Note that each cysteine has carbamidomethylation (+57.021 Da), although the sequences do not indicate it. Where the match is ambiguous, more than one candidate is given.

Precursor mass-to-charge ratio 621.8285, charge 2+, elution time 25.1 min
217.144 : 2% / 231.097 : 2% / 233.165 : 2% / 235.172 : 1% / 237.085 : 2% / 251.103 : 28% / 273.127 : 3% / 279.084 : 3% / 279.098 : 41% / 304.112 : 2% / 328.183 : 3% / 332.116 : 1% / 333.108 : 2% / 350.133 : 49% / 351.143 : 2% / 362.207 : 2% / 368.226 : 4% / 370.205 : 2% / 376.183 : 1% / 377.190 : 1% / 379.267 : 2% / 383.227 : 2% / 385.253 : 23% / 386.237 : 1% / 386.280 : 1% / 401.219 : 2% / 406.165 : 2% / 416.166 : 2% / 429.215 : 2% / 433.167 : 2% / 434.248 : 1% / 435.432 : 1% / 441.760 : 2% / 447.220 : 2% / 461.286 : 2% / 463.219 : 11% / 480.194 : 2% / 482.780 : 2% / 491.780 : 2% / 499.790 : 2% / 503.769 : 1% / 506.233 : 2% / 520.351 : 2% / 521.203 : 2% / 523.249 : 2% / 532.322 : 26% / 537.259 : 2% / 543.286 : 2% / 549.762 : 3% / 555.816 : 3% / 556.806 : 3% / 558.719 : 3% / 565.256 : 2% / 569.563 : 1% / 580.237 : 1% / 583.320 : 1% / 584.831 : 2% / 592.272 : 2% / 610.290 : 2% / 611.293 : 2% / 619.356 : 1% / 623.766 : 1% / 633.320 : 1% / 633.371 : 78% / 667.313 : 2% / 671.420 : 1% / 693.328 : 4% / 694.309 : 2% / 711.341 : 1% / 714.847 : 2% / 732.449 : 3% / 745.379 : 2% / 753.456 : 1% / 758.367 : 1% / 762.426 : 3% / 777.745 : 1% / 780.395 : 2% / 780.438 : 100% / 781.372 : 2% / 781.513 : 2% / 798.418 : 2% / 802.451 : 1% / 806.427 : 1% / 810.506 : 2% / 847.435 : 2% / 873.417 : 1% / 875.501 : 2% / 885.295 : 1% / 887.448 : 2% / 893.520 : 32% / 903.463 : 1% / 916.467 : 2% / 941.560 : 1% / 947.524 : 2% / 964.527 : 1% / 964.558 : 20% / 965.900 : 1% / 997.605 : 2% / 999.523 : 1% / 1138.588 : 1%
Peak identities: [(251.103, "a2"), (279.098, "b2"), (350.133, "b3"), (362.207, "int LFT"), (368.226, "y3-NH3"), (385.253, "y3"), (463.219, "b4"), (482.780, "y8^2"), (532.322, "y4"), (592.272, "b5-H2O"), (610.290, "b5"), (633.371, "y5"), (693.328, "b6-H2O"), (711.341, "b6"), (762.426, "y6-H2O"), (780.438, "y6"), (875.501, "y7-H2O"), (893.520, "y7"), (947.524, "y8-NH3"), (964.558, "y8")]
Possible sequences:
  DYALFTFPIR (0.99)
Modified residues: none
Formula: C61H87N13O15
Calculated mass: 1241.6445 Da
Share of listed intensity explained: 76%
Organism: Akkermansia muciniphila
Measured neutral mass: 1241.642 Da
Order not shown by the fragments: D1-Y2, P8-R10

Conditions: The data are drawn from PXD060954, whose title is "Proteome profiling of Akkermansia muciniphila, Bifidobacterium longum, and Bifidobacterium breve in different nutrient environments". Sample: Akkermansia muciniphila ATCC BAA-835. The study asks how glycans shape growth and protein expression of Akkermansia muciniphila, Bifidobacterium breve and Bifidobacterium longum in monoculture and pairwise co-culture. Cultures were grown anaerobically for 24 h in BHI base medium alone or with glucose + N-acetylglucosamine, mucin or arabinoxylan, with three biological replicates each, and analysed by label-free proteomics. Sample details: strain: ATCC BAA-835; treatment: monoculture; medium: BHI base medium; material: cell pellet; time: 24 h. The peptides result from digestion with trypsin. Recorded on timsTOF Pro.